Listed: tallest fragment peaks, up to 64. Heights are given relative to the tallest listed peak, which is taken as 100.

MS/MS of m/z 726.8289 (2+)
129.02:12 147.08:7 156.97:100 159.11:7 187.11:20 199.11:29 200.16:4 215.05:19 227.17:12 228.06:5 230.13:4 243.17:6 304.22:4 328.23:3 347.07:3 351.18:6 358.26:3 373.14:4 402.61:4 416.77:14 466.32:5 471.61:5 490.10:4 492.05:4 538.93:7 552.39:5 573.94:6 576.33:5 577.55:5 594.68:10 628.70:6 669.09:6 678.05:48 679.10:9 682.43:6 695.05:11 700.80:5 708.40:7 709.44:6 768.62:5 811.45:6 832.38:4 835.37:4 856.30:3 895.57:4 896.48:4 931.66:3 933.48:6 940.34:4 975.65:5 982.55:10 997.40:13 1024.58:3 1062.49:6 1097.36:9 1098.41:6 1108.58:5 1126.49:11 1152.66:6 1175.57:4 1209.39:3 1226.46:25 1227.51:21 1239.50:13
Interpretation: IIEDCSNSDETVK
Reliability: high
Precursor mass error: -1.2 ppm | Share of listed intensity explained: 23% | Bond coverage: 5 of 12 | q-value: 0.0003 | Protein match: Ubiquitin carboxyl-terminal hydrolase 9X (Usp9x, P70398) | Taxon: Mus musculus | Observed mass: 1451.643 Da | Residues whose order the peaks leave open: C5-E10, T11-V12
Peak labels: {"129.02": "y1-H2O", "147.08": "y1", "199.11": "a2", "227.17": "b2", "328.23": "a3", "347.07": "y3", "982.55": "y9", "1097.36": "y10", "1098.41": "y10 isotope", "1209.39": "y11-NH3", "1226.46": "y11", "1227.51": "y11 isotope"}

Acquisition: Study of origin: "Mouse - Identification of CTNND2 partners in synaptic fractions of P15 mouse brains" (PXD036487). Species: Mus musculus. Experimental condition: strain: Swiss; material: brain synaptic membrane fraction; time: postnatal day 15. Enzymatic digestion was performed using trypsin. Fragment spectra were generated by HCD and measured on Orbitrap Fusion. The fragment scans are low resolution (about ±0.5 m/z).